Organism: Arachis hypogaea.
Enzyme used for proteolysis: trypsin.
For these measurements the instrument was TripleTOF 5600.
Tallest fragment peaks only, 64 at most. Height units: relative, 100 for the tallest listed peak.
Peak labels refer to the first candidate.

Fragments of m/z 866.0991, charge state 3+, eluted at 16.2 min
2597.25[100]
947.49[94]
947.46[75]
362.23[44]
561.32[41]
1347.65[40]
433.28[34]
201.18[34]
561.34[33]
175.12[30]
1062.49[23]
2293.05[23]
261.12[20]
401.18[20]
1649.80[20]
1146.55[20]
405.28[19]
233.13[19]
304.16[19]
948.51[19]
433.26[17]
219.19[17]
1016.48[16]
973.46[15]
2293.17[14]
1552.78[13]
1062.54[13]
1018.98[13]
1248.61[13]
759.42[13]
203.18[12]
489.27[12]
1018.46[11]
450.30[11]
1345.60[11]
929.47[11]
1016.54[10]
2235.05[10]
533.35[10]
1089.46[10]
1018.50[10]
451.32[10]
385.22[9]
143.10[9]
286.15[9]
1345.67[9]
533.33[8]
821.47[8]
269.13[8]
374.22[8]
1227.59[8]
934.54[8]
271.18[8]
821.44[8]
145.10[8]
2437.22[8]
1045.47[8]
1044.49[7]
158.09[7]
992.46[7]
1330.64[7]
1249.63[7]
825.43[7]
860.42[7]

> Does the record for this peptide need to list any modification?
Yes. Mods: an iTRAQ 8-plex tag on the N-terminus and deamidation on N12.

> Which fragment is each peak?
ion	m/z
y1 +R	175.12
y4 +SNL	489.27
y7 +GNV	759.42
y9 +GM	947.46
y10 +N(deam)	1062.49
y12 +ER	1347.65
y18^2	1018.46
y20 +AQ	2235.05
b1 +(itraq8)-G	362.23
b2 +A	433.28
b3 +Q	561.32
b5 +PY	821.44
b6 +I	934.54
b9 +AED	1249.63
b12 +ERN(deam)	1649.80
y1-NH3	158.09
y2-NH3	271.18
y3-NH3	385.22
y9-H2O	929.47
y10-H2O	1044.49
y10-NH3	1045.47
y12-NH3	1330.64
a2	405.28
a3	533.33
precursor-NH3^3	860.42

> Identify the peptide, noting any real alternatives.
(itraq8)-GAQPYIAEDERN(deam)GMGNVSNLR
Certainty: almost certain, 99%
Also possible: none close

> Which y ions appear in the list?
y1, y4, y7, y9, y10, y12, y18 and y20.

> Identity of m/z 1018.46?
m/z 1018.46, ion y18^2, the last 18 residues (PYIAEDERNGMGNVSNLR), charge 2+.

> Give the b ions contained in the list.
b1, b2, b3, b5, b6, b9 and b12.

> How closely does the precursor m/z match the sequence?
The expected m/z is 866.0957, making the error +3.9 ppm.